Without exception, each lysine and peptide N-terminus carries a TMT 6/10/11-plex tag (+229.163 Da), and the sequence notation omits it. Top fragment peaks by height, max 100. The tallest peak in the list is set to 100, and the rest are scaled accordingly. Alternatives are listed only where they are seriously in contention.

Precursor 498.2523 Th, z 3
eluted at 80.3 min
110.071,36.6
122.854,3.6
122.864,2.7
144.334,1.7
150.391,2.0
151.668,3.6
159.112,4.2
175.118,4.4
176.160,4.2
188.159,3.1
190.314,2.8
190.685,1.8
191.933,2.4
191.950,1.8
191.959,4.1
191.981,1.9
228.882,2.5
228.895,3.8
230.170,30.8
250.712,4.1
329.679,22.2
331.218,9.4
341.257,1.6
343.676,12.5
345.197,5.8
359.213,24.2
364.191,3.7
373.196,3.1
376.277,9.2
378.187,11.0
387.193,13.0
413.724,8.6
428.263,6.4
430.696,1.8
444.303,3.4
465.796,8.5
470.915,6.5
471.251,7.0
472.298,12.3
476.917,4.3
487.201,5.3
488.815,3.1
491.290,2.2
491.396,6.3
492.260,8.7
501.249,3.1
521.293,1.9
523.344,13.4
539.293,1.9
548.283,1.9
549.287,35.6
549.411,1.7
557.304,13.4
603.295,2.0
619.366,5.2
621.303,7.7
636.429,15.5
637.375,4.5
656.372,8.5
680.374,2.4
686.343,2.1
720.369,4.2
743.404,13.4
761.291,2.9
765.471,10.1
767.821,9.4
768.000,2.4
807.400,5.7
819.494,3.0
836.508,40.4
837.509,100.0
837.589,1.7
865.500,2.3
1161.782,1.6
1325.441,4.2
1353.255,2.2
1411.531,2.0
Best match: DFGHSVEAM(ox)VR
Posterior probability: 99%
Lower-ranked matches: none close
Modifications: oxidation on M9; Calculated mass: 1491.7343 Da; Intensity explained: 36%; Backbone bonds with an ion: 8 of 10; Observed mass: 1491.735 Da
Fragment annotation: 175.118 = y1; 621.303 = y5; 720.369 = y6; 807.400 = y7; 345.197 = b1; 492.260 = b2; 549.287 = b3; 686.343 = b4; 343.676 = b4^2; 387.193 = b5^2; 501.249 = b7^2; 428.263 = y4-CH4SO; 557.304 = y5-CH4SO; 603.295 = y5-H2O; 656.372 = y6-CH4SO; 743.404 = y7-CH4SO; 378.187 = b5-H2O^2; 521.293 = a3; 476.917 = prec-CH4SO^3; 110.071 = imm H; 230.170 = whole tag

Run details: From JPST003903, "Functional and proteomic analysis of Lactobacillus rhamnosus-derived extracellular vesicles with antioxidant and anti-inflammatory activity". Organism: Lacticaseibacillus rhamnosus. The sample: strain: BS-Pro-8 (KCTC 15876BP); material: bacterial vesicles (extracellular vesicles and cell-derived vesicles, pooled); method: TMT 6-plex, nano-LC C18, Orbitrap Exploris 480; tmt channels: extracellular vesicles and cell-derived vesicles. Proteins were cut into peptides with trypsin. Fragmentation: HCD.